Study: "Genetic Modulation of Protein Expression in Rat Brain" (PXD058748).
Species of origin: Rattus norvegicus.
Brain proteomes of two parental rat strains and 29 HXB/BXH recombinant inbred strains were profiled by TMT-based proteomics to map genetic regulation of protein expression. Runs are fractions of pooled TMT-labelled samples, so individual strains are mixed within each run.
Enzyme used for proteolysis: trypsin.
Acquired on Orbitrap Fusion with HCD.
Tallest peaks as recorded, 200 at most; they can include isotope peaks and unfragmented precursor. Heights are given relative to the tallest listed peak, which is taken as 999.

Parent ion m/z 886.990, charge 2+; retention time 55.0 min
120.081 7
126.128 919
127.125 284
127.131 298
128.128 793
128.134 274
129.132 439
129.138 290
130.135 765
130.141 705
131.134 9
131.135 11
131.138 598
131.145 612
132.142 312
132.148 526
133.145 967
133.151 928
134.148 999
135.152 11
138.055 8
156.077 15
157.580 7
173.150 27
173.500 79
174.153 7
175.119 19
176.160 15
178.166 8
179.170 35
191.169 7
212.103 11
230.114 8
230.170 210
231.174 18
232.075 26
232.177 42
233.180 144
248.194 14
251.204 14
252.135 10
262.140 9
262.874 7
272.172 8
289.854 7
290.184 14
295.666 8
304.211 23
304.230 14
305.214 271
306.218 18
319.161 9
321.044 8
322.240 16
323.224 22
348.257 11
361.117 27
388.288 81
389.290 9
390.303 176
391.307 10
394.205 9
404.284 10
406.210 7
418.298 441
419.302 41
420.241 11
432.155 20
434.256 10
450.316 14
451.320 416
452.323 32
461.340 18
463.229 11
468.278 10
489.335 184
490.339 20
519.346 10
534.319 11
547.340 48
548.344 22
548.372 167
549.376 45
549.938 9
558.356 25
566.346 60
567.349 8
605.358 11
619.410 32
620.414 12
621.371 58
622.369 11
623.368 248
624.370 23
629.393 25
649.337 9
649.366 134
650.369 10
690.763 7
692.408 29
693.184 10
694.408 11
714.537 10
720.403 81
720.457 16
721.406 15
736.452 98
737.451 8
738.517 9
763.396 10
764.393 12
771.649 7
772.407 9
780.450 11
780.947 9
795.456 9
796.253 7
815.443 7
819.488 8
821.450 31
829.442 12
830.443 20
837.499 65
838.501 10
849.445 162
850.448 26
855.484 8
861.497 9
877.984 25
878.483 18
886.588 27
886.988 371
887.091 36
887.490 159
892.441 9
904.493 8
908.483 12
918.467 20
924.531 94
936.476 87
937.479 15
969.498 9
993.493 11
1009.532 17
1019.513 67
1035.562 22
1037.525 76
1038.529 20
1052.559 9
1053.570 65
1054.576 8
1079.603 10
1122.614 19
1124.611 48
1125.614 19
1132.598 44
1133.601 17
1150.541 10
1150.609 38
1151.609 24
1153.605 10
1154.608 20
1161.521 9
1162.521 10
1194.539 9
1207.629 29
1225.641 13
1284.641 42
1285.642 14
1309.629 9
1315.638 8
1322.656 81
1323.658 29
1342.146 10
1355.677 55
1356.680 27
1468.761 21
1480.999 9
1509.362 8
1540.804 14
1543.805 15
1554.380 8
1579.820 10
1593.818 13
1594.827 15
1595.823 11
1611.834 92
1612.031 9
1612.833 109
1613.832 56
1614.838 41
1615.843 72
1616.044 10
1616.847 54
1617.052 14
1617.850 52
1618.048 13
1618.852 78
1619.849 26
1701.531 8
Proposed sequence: [+304.2071]-LAC[+57.0215]AESTLGDK[+304.2071] (0.99)
Modified residues: a TMTpro tag on the N-terminus, carbamidomethylation on C3 and a TMTpro tag on K11
Formula: C63[13C]14H131N15[15N]4O25S
Calculated monoisotopic mass: 1771.9635 Da
Backbone bonds with an ion: 10 of 10
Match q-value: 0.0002
Protein: Spectrin repeat containing nuclear envelope protein 1 (Syne1, A0ABK0LEP2)
Location: 2635-2645
Order taken from the database: none
Peak assignments:
- 451.32: y1
- 566.35: y2
- 623.37: y3
- 736.45: y4
- 837.50: y5
- 924.53: y6
- 1053.57: y7
- 1124.61: y8
- 1284.64: y9
- 1355.68: y10
- 418.30: b1
- 489.34: b2
- 649.37: b3
- 720.40: b4
- 849.45: b5
- 936.48: b6
- 1037.53: b7
- 1150.61: b8
- 1207.63: b9
- 1322.66: b10
- 605.36: y3-H2O
- 819.49: y5-H2O
- 1035.56: y7-H2O
- 918.47: b6-H2O
- 1019.51: b7-H2O
- 1132.60: b8-H2O
- 390.30: a1
- 461.34: a2
- 621.37: a3
- 692.41: a4
- 821.45: a5
- 908.48: a6
- 1009.53: a7
- 1122.61: a8
- 877.98: precursor-H2O++
- 886.99: precursor++
- 232.08: internal AC[+57.0215]
- 361.12: internal C[+57.0215]AE
- 432.16: internal AC[+57.0215]AE
- 305.21: cleaved tag
- 126.13: reporter
- 127.13: reporter
- 127.13: reporter
- 128.13: reporter
- 128.13: reporter
- 129.13: reporter
- 129.14: reporter
- 130.14: reporter
- 130.14: reporter
- 131.13: reporter
- 131.14: reporter
- 131.14: reporter
- 131.15: reporter
- 132.14: reporter
- 132.15: reporter
- 133.15: reporter
- 133.15: reporter
- 134.15: reporter
- 135.15: reporter
- 306.22: cleaved tag 13C
- 391.31: a1 13C
- 419.30: b1 13C
- 452.32: y1 13C
- 490.34: b2 13C
- 567.35: y2 13C
- 622.37: a3 13C
- 624.37: y3 13C
- 650.37: b3 13C
- 721.41: b4 13C
- 737.45: y4 13C
- 838.50: y5 13C
- 850.45: b5 13C
- 878.48: precursor-H2O++ 13C
- 887.49: precursor++ 13C
- 937.48: b6 13C
- 1038.53: b7 13C
- 1054.58: y7 13C
- 1125.61: y8 13C
- 1133.60: b8-H2O 13C
- 1151.61: b8 13C
- 1285.64: y9 13C
- 1323.66: b10 13C
- 1356.68: y10 13C